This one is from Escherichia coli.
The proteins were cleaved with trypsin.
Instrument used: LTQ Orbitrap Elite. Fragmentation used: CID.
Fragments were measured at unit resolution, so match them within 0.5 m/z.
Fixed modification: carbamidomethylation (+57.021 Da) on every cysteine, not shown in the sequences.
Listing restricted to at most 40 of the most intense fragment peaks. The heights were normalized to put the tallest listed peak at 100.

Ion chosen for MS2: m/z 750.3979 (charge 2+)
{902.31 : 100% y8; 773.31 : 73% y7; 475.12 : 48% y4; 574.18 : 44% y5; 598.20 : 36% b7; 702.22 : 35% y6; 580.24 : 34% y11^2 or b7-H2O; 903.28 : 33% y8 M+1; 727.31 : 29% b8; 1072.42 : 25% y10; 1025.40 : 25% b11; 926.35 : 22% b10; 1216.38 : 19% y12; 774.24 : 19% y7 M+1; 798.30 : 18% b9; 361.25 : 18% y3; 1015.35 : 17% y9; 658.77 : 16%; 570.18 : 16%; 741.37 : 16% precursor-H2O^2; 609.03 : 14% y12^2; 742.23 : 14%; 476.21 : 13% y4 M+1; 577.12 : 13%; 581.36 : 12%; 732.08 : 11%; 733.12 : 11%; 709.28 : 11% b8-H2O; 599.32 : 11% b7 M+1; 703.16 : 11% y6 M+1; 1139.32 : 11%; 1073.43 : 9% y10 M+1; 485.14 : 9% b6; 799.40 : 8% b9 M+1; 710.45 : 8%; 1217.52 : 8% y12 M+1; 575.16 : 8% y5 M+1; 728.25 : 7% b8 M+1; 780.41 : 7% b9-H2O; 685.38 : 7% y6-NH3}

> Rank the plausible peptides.
1. ALVGSGIEAQVNGER 99%

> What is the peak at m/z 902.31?
The peak at m/z 902.31 is assigned to y8, which represents the last 8 residues (EAQVNGER), charge 1+.